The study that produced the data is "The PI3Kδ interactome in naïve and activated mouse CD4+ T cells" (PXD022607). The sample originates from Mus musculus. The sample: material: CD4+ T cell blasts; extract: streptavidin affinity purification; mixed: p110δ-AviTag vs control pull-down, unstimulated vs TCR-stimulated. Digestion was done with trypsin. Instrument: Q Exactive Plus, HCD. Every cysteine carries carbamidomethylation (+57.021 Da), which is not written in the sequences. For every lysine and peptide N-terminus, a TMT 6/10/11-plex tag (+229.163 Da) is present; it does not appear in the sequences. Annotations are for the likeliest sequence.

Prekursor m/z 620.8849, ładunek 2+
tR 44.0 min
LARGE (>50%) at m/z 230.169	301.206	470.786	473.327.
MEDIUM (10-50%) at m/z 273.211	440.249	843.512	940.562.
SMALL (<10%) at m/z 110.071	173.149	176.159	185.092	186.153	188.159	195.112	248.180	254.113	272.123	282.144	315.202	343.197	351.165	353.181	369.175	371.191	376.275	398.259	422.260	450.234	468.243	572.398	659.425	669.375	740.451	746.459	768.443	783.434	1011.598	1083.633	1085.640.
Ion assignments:
int. PS: 185.09
int. PP: 195.11
cleaved tag: 230.17
int. PSS-H2O: 254.11
int. PSS: 272.12
a1: 273.21
int. PPS: 282.14
b1: 301.21
int. PPSS: 369.18
int. PSSV: 371.19
y1: 376.28
b2: 398.26
y6²⁺: 422.26
int. PPSSV: 468.24
y7²⁺: 470.79
y2: 473.33
y3: 572.40
y4: 659.43
b5: 669.38
a6: 740.45
y5: 746.46
b6: 768.44
y6: 843.51
y7: 940.56
Top candidate: APPSSVPK
Estimated confidence: 99%
PTMs: only the fixed ones
Calculated monoisotopic mass: 1239.7593 Da
Cleavages seen: 7 of 7
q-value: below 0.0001
Precursor neutral mass: 1239.755 Da